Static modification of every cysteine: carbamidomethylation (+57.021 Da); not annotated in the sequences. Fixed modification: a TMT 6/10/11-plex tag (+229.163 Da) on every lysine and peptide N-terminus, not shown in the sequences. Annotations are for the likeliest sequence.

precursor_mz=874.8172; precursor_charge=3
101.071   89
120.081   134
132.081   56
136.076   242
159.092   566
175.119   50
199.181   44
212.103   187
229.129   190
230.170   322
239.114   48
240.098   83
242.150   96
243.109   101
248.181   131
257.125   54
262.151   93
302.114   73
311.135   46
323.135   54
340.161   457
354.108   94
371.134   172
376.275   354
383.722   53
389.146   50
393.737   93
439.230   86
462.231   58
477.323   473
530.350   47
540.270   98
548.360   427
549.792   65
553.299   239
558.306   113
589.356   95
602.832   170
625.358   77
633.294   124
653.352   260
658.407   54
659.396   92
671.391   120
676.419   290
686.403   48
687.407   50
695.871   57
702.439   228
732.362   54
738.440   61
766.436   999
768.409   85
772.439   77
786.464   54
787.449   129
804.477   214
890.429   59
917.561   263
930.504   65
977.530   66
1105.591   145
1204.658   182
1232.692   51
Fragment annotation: [(376.28, "y1"), (477.32, "y2"), (548.36, "y3"), (676.42, "y4"), (804.48, "y5"), (917.56, "y6"), (540.27, "b2"), (653.35, "b3"), (766.44, "b4"), (977.53, "b6"), (1105.59, "b7"), (1204.66, "b8"), (530.35, "y3-H2O"), (658.41, "y4-H2O"), (659.40, "y4-NH3"), (786.46, "y5-H2O"), (787.45, "y5-NH3"), (393.74, "y5-H2O²⁺"), (589.36, "b3-CH4SO"), (702.44, "b4-CH4SO"), (625.36, "a3"), (738.44, "a4"), (212.10, "int(PN)"), (229.13, "int(QQ-CO)"), (242.15, "int(IQ)"), (243.11, "int(NQ)"), (257.13, "int(QQ)"), (302.11, "int(WD)"), (340.16, "int(PNQ)"), (371.13, "int(WDS-H2O)"), (389.15, "int(WDS)"), (439.23, "int(PNQV)"), (101.07, "imm(Q)"), (136.08, "imm(Y)"), (159.09, "imm(W)"), (230.17, "tag ion")]
Candidates:
  YM(ox)LLPNQVWDSIIQQATK - 99%
Mods: oxidation on M2 | Elemental formula: C114[13C]8H194N26[15N]2O33S | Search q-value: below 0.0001 | From protein: Exportin-1 (Xpo1, Q6P5F9) | Organism: Mus musculus | Order taken from the database: Y1-M2, P5-N6, W9-I12

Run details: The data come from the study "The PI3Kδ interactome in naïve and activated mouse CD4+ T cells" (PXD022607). The material is from Mus musculus. Enzyme: trypsin. The instrument in this experiment was Q Exactive Plus; ions were fragmented by HCD.